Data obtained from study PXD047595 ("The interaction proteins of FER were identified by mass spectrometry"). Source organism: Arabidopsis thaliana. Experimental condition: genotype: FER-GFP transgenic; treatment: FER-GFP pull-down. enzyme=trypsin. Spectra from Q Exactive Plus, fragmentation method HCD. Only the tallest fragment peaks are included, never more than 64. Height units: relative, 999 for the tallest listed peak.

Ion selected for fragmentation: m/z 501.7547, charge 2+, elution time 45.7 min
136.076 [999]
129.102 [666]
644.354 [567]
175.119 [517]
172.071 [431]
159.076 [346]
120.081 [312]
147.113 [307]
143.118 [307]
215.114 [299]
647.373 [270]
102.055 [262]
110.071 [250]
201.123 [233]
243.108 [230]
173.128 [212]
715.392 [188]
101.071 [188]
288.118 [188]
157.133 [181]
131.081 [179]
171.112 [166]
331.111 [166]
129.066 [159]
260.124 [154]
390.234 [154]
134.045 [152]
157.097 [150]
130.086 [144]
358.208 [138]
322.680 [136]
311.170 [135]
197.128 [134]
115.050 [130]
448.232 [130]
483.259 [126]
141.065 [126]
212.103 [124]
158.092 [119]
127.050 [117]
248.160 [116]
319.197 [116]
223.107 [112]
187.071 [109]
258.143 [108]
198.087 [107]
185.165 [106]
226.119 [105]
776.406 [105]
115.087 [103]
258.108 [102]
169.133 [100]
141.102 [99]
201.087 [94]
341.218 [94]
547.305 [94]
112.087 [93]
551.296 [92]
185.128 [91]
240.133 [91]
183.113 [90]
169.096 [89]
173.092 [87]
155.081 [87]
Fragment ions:
175.119,y1+
448.232,y3+
547.305,y4+
644.354,y5+
322.680,y5++
715.392,y6+
159.076,b2+
288.118,b3+
158.092,y1-NH3+
141.065,b2-H2O+
131.081,a2+
260.124,a3+
258.108,internal GEA
102.055,imm E
112.087,imm R-NH3
Proposed sequence: TGEAPVC(cam)LR (confidence 0.99)
Modified residues: carbamidomethylation on C7
Chemical formula: C41H71N13O14S
Calculated monoisotopic mass: 1001.4964 Da
Precursor error: -1.6 ppm
Explained intensity: 26%
Bonds covered: 6 of 8
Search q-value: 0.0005
Peptide ends: one end was not made by the enzyme
Residues whose order the peaks leave open: T1-G2, C7-L8